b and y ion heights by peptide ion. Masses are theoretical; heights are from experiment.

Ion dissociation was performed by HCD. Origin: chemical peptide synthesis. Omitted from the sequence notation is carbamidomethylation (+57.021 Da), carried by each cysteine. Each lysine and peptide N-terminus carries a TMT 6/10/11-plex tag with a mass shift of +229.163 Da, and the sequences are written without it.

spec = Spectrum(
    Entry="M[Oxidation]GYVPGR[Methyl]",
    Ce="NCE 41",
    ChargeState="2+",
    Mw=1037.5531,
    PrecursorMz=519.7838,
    peaks=[
    (189.1346,970,"y1"),
    (246.1561,20,"y2"),
    (343.2088,570,"y3"),
    (377.2056,60,"b1"),
    (434.2271,70,"b2"),
    (442.2773,170,"y4"),
    (597.2904,260,"b3"),
    (605.3406,190,"y5"),
    (662.3621,1000,"y6"),
    (696.3588,150,"b4"),
    (850.4330,20,"b6")
]
)

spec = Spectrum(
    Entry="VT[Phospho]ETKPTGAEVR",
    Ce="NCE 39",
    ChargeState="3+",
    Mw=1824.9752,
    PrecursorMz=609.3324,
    peaks=[
    (175.1190,510,"y1"),
    (274.1874,1000,"y2"),
    (329.2386,240,"b1"),
    (531.2885,50,"y5"),
    (543.8271,70,"y8++"),
    (549.3040,60,"b5++"),
    (594.3509,120,"y9++"),
    (632.3362,20,"y6"),
    (658.8722,140,"y10++"),
    (712.3835,50,"b9++"),
    (729.3890,240,"y7")
]
)

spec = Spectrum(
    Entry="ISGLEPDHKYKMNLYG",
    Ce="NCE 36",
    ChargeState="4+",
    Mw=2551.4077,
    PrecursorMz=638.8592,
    peaks=[
    (239.1026,140,"y2"),
    (343.2543,430,"b1"),
    (430.2863,100,"b2"),
    (479.2818,160,"b9+++"),
    (487.3078,720,"b3"),
    (533.6363,60,"b10+++"),
    (537.9742,80,"y9+++"),
    (539.7902,170,"b8++"),
    (600.3918,940,"b4"),
    (608.6675,110,"y11+++"),
    (652.7222,100,"b11+++"),
    (696.4024,110,"b12+++"),
    (718.4191,50,"b9++"),
    (729.4344,1000,"b5"),
    (734.4167,310,"b13+++"),
    (737.3942,280,"y15+++"),
    (737.9282,260,"y8++"),
    (772.1114,120,"b14+++"),
    (806.4577,190,"y9++"),
    (863.9712,50,"y10++"),
    (912.4976,250,"y11++"),
    (941.5141,270,"b7"),
    (954.5280,50,"y6"),
    (1117.5913,90,"y7")
]
)

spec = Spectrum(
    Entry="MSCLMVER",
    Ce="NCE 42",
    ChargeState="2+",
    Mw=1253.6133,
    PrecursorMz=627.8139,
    peaks=[
    (175.1190,1000,"y1"),
    (304.1616,90,"y2"),
    (361.2107,200,"b1"),
    (403.2299,60,"y3"),
    (448.2427,140,"b2"),
    (534.2704,60,"y4"),
    (608.2734,660,"b3"),
    (647.3545,60,"y5"),
    (721.3574,560,"b4"),
    (807.3851,60,"y6"),
    (852.3979,310,"b5"),
    (894.4172,150,"y7"),
    (951.4663,40,"b6")
]
)

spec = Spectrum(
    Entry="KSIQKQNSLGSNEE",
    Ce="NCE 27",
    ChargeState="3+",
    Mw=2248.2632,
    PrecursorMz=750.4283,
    peaks=[
    (148.0604,143,"y1"),
    (277.1030,143,"y2"),
    (294.2177,143,"b1++"),
    (391.1460,191,"y3"),
    (394.2757,381,"b3++"),
    (458.3050,286,"b4++"),
    (478.1780,95,"y4"),
    (535.1995,143,"y5"),
    (636.9340,381,"b5++"),
    (648.2835,191,"y6"),
    (700.9633,333,"b6++"),
    (757.9847,667,"b7++"),
    (801.5007,762,"b8++"),
    (858.0428,1000,"b9++"),
    (886.5535,524,"b10++"),
    (930.0695,667,"b11++"),
    (987.0910,572,"b12++"),
    (1051.6123,191,"b13++")
]
)

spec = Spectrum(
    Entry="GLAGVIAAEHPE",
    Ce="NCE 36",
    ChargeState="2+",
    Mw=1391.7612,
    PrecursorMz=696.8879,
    peaks=[
    (148.0604,10,"y1"),
    (245.1132,1000,"y2"),
    (287.1917,40,"b1"),
    (382.1721,150,"y3"),
    (400.2757,70,"b2"),
    (471.3128,60,"b3"),
    (511.2147,10,"y4"),
    (528.3343,80,"b4"),
    (574.8349,180,"b10++"),
    (582.2518,10,"y5"),
    (623.3613,10,"b11++"),
    (627.4027,300,"b5"),
    (653.2889,10,"y6"),
    (740.4868,180,"b6"),
    (811.5239,160,"b7"),
    (882.5610,150,"b8"),
    (1011.6036,360,"b9"),
    (1148.6625,30,"b10")
]
)

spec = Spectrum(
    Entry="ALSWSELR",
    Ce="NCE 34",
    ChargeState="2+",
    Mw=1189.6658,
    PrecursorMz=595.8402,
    peaks=[
    (175.1190,1000,"y1"),
    (288.2030,700,"y2"),
    (301.2073,390,"b1"),
    (414.2914,230,"b2"),
    (417.2456,30,"y3"),
    (501.3234,270,"b3"),
    (504.2776,60,"y4"),
    (687.4027,180,"b4"),
    (690.3569,100,"y5"),
    (774.4348,230,"b5"),
    (777.3890,210,"y6"),
    (890.4730,290,"y7"),
    (903.4774,830,"b6"),
    (1016.5614,260,"b7")
]
)

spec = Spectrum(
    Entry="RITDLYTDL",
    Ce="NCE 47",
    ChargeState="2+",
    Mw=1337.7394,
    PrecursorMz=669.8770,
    peaks=[
    (132.1019,70,"y1"),
    (247.1288,60,"y2"),
    (358.2186,1000,"b4++"),
    (386.2713,80,"b1"),
    (414.7607,40,"b5++"),
    (496.2923,10,"b6++"),
    (600.4031,40,"b3"),
    (715.4300,400,"b4"),
    (828.5141,50,"b5")
]
)

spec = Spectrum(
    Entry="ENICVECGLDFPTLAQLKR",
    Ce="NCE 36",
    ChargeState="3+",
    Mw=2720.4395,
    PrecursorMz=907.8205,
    peaks=[
    (175.1190,148,"y1"),
    (359.2128,148,"b1"),
    (387.2634,19,"y4++"),
    (422.7820,19,"y5++"),
    (473.2557,204,"b2"),
    (479.3240,37,"y6++"),
    (532.3768,19,"y2"),
    (578.3742,370,"y8++"),
    (586.3398,259,"b3"),
    (645.4609,37,"y3"),
    (651.9084,1000,"y9++"),
    (709.4219,74,"y10++"),
    (746.3704,352,"b4"),
    (765.9639,19,"y11++"),
    (773.5195,56,"y4"),
    (794.4746,56,"y12++"),
    (844.5566,130,"y5"),
    (845.4388,278,"b5"),
    (874.4899,111,"y13++"),
    (939.0112,74,"y14++"),
    (957.6407,56,"y6"),
    (974.4814,352,"b6"),
    (988.5455,56,"y15++"),
    (1058.6884,93,"y7"),
    (1068.5608,111,"y16++"),
    (1125.1028,37,"y17++"),
    (1134.5121,93,"b7"),
    (1155.7411,519,"y8"),
    (1182.1243,56,"y18++"),
    (1191.5336,148,"b8"),
    (1274.1713,74,"b18++"),
    (1302.8096,167,"y9"),
    (1417.8364,111,"y10"),
    (1419.6445,352,"b10"),
    (1566.7130,56,"b11"),
    (1587.9420,37,"y12"),
    (1747.9727,19,"y13")
]
)

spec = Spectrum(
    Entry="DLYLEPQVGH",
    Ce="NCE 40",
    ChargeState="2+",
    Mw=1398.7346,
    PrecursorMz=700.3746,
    peaks=[
    (156.0768,1000,"y1"),
    (213.0982,660,"y2"),
    (312.1666,180,"y3"),
    (345.1971,390,"b1"),
    (458.2812,440,"b2"),
    (537.2780,70,"y5"),
    (621.3445,790,"b3"),
    (734.4286,470,"b4"),
    (863.4712,580,"b5"),
    (960.5240,40,"b6"),
    (1088.5825,50,"b7")
]
)

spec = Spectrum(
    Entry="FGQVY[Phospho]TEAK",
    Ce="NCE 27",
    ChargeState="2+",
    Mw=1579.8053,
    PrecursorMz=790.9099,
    peaks=[
    (376.2757,820,"y1"),
    (377.2386,1000,"b1"),
    (434.2601,530,"b2"),
    (447.3128,870,"y2"),
    (562.3187,590,"b3"),
    (576.3555,140,"y3"),
    (661.3871,400,"b4"),
    (677.4031,240,"y4"),
    (904.4167,110,"b5"),
    (920.4328,290,"y5"),
    (1005.4644,60,"b6"),
    (1019.5012,230,"y6"),
    (1134.5070,330,"b7"),
    (1204.5812,360,"y8"),
    (1205.5441,330,"b8")
]
)

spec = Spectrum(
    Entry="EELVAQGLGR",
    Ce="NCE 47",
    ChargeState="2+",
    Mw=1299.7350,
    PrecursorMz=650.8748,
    peaks=[
    (175.1190,690,"y1"),
    (232.1404,170,"y2"),
    (345.2245,70,"y3"),
    (350.7086,30,"y7++"),
    (359.2128,510,"b1"),
    (402.2459,180,"y4"),
    (488.2554,920,"b2"),
    (530.3045,60,"y5"),
    (601.3416,1000,"y6"),
    (700.4100,560,"y7"),
    (771.4450,200,"b5"),
    (813.4941,110,"y8"),
    (899.5035,60,"b6"),
    (942.5367,80,"y9"),
    (956.5250,50,"b7")
]
)